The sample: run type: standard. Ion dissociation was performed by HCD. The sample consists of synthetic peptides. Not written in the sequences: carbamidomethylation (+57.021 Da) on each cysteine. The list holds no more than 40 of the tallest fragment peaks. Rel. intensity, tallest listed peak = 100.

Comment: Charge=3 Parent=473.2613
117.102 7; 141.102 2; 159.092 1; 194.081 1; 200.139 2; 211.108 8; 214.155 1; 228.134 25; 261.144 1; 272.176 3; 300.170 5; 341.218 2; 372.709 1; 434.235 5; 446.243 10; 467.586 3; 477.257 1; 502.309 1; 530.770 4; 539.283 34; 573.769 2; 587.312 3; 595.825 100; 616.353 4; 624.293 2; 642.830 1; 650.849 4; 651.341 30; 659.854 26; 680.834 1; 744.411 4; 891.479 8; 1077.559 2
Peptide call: VQIWFQNQRAK
Est. probability: 99%
Calculated monoisotopic mass: 1416.7626 Da; Intensity explained: 90%; Backbone bonds with an ion: 7 of 10; Stretches of unproven order: Q8-K11
Fragment matches: 502.309 is y4, 616.353 is y5, 744.411 is y6, 372.709 is y6++, 891.479 is y7, 446.243 is y7++, 1077.559 is y8, 539.283 is y8++, 595.825 is y9++, 659.854 is y10++, 228.134 is b2, 341.218 is b3, 300.170 is y5-NH3++, 530.770 is y8-NH3++, 587.312 is y9-NH3++, 651.341 is y10-NH3++, 211.108 is b2-NH3, 200.139 is a2, 467.586 is precursor-NH3+++, 159.092 is Imm-W